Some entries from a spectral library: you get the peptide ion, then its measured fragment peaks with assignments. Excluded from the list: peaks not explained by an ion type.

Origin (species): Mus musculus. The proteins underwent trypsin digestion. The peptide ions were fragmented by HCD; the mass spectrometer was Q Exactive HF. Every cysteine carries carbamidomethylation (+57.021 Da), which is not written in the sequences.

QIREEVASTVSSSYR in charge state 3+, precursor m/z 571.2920
136.076|0.53 [Imm-Y]
175.120|0.30 [y1]
369.197|0.11 [b6-H2O++]
378.206|0.12 [b6++]
425.219|0.10 [y3]
512.248|0.25 [y4]
599.279|1.00 [y5]
639.308|0.12 [b5-NH3]
656.337|0.32 [b5]
698.346|0.37 [y6]
755.399|0.21 [b6]
799.394|0.21 [y7]
826.437|0.22 [b7]
886.429|0.21 [y8]
913.465|0.11 [b8]
996.516|0.17 [b9-H2O]
1014.526|0.14 [b9]
ID confidence: confident